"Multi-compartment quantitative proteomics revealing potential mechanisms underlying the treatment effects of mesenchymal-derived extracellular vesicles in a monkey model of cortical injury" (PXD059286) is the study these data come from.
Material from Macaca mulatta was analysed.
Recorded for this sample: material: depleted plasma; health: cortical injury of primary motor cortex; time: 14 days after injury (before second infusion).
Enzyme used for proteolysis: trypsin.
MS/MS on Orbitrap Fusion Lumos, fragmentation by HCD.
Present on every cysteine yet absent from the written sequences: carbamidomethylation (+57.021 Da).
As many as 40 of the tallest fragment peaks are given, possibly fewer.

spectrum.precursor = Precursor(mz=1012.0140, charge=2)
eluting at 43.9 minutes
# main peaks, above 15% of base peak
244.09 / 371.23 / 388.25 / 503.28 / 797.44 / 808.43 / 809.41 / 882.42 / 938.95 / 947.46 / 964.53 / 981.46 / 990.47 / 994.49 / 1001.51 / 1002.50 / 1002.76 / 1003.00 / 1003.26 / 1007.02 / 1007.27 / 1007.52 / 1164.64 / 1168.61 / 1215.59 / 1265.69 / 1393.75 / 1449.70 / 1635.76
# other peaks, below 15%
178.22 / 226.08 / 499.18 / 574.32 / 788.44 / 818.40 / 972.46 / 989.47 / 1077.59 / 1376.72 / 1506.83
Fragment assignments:
ion	m/z
y3	388.25
y4	503.28
y5	574.32
y7	808.43
y8	964.53
y10	1164.64
y11	1265.69
y12	1393.75
y13	1506.83
y14^2	797.44
b2	244.09
b11	1215.59
b13	1449.70
b15	1635.76
b15^2	818.40
b16^2	882.42
b17^2	938.95
y3-NH3	371.23
y12-NH3	1376.72
y14-H2O^2	788.44
b2-H2O	226.08
b5-H2O	499.18
parent-H2O^2	1003.00
Candidate: ENADSLQTSLRPHADQLK (prob. 99%)
Intensity explained: 60%; Bonds covered: 13 of 17; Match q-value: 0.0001; Observed mass: 2022.013 Da; Residues whose order the peaks leave open: E1-N2, A3-D4, S9-L10, P12-H13